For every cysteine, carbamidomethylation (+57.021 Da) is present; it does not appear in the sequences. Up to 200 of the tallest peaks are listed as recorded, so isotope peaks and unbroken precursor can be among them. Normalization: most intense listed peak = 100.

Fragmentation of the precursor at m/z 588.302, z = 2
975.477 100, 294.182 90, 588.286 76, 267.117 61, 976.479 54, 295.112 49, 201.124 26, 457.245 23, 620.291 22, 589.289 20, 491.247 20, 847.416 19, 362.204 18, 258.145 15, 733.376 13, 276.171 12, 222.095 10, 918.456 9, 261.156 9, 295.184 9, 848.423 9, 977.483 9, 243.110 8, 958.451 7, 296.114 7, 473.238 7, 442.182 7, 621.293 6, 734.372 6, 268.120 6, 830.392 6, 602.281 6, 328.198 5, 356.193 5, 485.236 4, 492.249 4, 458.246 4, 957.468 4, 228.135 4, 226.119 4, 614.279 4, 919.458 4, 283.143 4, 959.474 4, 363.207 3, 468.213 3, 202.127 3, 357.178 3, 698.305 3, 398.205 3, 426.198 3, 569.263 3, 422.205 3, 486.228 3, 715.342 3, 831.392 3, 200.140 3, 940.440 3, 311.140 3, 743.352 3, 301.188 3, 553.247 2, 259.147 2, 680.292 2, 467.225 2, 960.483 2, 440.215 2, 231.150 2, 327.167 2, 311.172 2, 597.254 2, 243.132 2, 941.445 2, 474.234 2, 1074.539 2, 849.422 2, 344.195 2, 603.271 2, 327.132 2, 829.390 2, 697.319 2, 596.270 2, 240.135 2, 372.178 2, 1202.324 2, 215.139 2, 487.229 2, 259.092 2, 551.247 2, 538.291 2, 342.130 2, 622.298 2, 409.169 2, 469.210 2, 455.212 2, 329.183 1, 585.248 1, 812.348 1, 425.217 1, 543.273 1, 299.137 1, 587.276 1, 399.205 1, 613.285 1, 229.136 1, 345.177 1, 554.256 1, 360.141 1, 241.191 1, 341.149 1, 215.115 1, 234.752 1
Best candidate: TVGANLEETNK
Est. probability: 99%
Modified residues: none | Molecular formula: C48H82N14O20 | Bonds covered: 9 of 10
Interpreted peaks: int(NL-CO) at 200.140, b2 at 201.124, b2 isotope at 202.127, int(NL) at 228.135, int(NL) isotope at 229.136, b3-H2O at 240.135, int(GAN) at 243.110, b3 at 258.145, int(EE) at 259.092, b3 isotope at 259.147, y2 at 261.156, a4 at 301.188, b4-H2O at 311.172, b4 at 329.183, int(EET-H2O) at 342.130, y3-H2O at 344.195, y3-NH3 at 345.177, int(GANL) at 356.193, int(NLE) at 357.178, int(EET) at 360.141, y3 at 362.204, y3 isotope at 363.207, int(LEE) at 372.178, b5-H2O at 425.217, b5-NH3 at 426.198, y4-H2O at 473.238, y4 at 491.247, y4 isotope at 492.249, y5-H2O at 602.281, y5 at 620.291, y5 isotope at 621.293, y5 2nd isotope at 622.298, y6 at 733.376, y7-NH3 at 830.392, y7-NH3 isotope at 831.392, y7 at 847.416, y7 isotope at 848.423, y7 2nd isotope at 849.422, y8 at 918.456, y8 isotope at 919.458, y9-H2O at 957.468, y9-NH3 at 958.451, y9 at 975.477, y9 isotope at 976.479, y9 2nd isotope at 977.483, y10 at 1074.539

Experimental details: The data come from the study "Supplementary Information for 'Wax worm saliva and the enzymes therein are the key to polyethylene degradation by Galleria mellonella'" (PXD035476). The origin of the sample is Galleria mellonella. Sample details: material: saliva; time: larva; medium: beeswax. Proteins were subjected to digestion with trypsin. Instrument of acquisition: Q Exactive HF.